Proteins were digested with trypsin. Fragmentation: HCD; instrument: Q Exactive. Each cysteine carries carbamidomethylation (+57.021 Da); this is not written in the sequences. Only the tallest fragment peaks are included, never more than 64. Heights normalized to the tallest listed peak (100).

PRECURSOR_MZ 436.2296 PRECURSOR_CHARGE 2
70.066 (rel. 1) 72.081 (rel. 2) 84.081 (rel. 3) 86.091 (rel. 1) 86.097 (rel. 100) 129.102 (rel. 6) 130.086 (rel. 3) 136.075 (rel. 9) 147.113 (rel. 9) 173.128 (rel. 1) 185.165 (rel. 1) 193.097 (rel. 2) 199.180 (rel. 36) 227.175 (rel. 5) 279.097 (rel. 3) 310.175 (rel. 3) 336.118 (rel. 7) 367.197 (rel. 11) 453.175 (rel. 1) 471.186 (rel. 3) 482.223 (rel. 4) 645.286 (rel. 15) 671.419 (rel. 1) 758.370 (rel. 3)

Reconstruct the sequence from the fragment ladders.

Taking the precursor at m/z 436.2296 with its charge of 2+, we get a neutral mass of 870.445 Da.

Stepping through the y ions from the C-terminus, beginning from water plus a proton (19.018):
y1 147.113: +128.095 = K
y2 310.175: +163.062 = Y
y3 367.197: +57.022 = G
y4 482.223: +115.026 = D
y5 645.286: +163.063 = Y
y6 758.370: +113.084 = L/I
Step from the last y ion to MH+: 113.08 = L/I

The peptide LIYDGYK is the match, with a theoretical mass of 870.449 Da. Note that the steps do not separate L from I.

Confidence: 99%
Assignments:
immonium L/I: 86.097
a2+: 199.180
y5+: 645.286
y3+: 367.197
y1+: 147.113
immonium Y: 136.075
int YDG: 336.118
y1-H2O+: 129.102
b2+: 227.175
y4+: 482.223
y1-NH3+: 130.086
y6+: 758.370
immonium K-NH3: 84.081
y2+: 310.175
int YD: 279.097